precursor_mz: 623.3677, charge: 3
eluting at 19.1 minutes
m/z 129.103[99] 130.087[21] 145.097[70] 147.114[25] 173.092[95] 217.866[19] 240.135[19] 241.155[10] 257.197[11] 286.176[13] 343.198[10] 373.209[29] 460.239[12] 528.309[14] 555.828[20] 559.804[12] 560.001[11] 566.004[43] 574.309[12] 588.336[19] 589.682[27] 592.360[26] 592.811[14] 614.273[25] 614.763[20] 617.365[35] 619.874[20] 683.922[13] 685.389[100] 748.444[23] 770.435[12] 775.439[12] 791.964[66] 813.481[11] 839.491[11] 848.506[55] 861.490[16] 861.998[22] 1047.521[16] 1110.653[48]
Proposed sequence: TALSEKKPTVKPKSPEK
P(correct): 99%
Molecular formula: C83H146N22O26; Share of listed intensity explained: 84%; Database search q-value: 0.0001; Protein: HECT domain E3 ubiquitin protein ligase 4 (Hectd4, E9Q2E4); Position in protein: 3791-3807; Protein's organism: Mus musculus; Observed mass: 1867.081 Da; Order not fixed by the main ion series: P8-V10, P15-E16
Identified fragments: y6 = 685.389, y1-H2O = 129.103, b2 = 173.092, a2 = 145.097, y14²⁺ = 791.964, y15²⁺ = 848.506, y10 = 1110.653, y15³⁺ = 566.004, prec-H2O³⁺ = 617.365, b4 = 373.209, y16³⁺ = 589.682, b11²⁺ = 592.360, y1 = 147.114, b14²⁺ = 748.444, b16²⁺ isotope = 861.998, y1-NH3 = 130.087, y10²⁺ = 555.828, y11²⁺ = 619.874, y5 = 588.336, b16²⁺ = 861.490, b10²⁺ = 528.309, y12²⁺ = 683.922, b3 = 286.176, y4 = 460.239, internal KK = 257.197, y15-H2O²⁺ = 839.491, y7 = 813.481, y6²⁺ = 343.198

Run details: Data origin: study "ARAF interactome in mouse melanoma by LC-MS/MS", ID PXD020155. Biological source: Mus musculus. Enzyme: trypsin. For these measurements the instrument was Q Exactive HF-X and fragmentation was done by HCD.